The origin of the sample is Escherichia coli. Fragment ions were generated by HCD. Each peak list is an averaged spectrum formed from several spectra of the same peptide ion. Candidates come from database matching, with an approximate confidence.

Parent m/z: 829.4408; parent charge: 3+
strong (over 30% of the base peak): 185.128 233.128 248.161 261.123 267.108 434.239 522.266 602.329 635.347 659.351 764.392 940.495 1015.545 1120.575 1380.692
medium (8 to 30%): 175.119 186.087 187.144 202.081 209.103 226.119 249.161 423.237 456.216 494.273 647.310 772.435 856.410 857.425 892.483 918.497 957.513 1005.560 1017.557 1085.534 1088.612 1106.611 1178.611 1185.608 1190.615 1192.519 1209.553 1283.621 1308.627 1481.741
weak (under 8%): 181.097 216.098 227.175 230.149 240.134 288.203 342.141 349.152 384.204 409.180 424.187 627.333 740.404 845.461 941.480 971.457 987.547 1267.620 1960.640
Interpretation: LAEHALEKLTPYYQGIGPAWTK - secure
Calculated mass: 2485.3005 Da | Cleavages seen: 15 of 21 | Protein: Aerobic glycerol-3-phosphate dehydrogenase (glpD, P13035) | Order not fixed by the main ion series: L1-A2, E3-H4, P11-Y12, Q14-G15, P18-A19, T21-K22
Peak identities: y6 at 659.351; int(PY-CO) at 233.128; int(PY) at 261.123; b7 at 764.392; y10 at 1120.575; b2 at 185.128; y12 at 1380.692; b5 at 522.266; y2 at 248.161; y9-NH3 at 940.495; b6 at 635.347; y3 at 434.239; y5 at 602.329; int(EH) at 267.108; b10 at 1106.611; y9 at 957.513; y21-NH3++ at 1178.611; y7 at 772.435; a5 at 494.273; b8 at 892.483; b4++ at 226.119; b10-H2O at 1088.612; int(HA) at 209.103; int(QG) at 186.087; int(PAWT) at 456.216; y2 M+1 at 249.161; y13 at 1481.741; int(YQG) at 349.152; int(PYY) at 424.187; y2-H2O at 230.149; int(AEHA) at 409.180